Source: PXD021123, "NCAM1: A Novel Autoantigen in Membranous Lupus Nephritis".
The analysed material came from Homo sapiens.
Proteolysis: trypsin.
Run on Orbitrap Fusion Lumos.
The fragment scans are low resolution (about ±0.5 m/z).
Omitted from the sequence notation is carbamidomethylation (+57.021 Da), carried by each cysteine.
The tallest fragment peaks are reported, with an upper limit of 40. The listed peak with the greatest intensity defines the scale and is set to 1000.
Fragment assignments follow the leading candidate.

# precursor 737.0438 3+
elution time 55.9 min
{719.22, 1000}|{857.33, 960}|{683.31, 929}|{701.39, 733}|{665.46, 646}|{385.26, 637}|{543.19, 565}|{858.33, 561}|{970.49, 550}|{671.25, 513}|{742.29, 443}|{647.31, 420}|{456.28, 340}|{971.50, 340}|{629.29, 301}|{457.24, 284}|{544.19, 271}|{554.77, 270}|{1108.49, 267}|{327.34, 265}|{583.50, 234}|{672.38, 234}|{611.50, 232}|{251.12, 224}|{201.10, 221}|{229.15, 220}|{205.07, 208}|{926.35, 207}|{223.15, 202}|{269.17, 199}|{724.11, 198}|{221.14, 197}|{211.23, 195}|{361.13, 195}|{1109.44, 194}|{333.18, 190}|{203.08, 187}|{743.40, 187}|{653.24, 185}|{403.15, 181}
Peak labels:
a2	223.15
b2	251.12
y3	385.26
y4	456.28
y5	543.19
y5 iso1	544.19
b11-H2O++	554.77
b12-H2O++	611.50
b6	653.24
y6	671.25
y6 iso1	672.38
b7	724.11
y7	742.29
y8	857.33
y8 iso1	858.33
b9	926.35
y9	970.49
y9 iso1	971.50
b11-H2O	1108.49
b11-H2O iso1	1109.44
Best match: YSLAM(ox)AASDISLLDAQSAPLR, 0.99
Modifications: oxidation on M5
Elemental formula: C95H157N25O33S
Error: -0.0 ppm
Protein match: Beta-lactoglobulin (LGB, P02754)
Protein's organism: Bos taurus
Measured neutral mass: 2208.110 Da
Termini: one end was not made by the enzyme
Order taken from the database: Y1-S2, L3-A6, S8-D9, I10-L12, P19-R21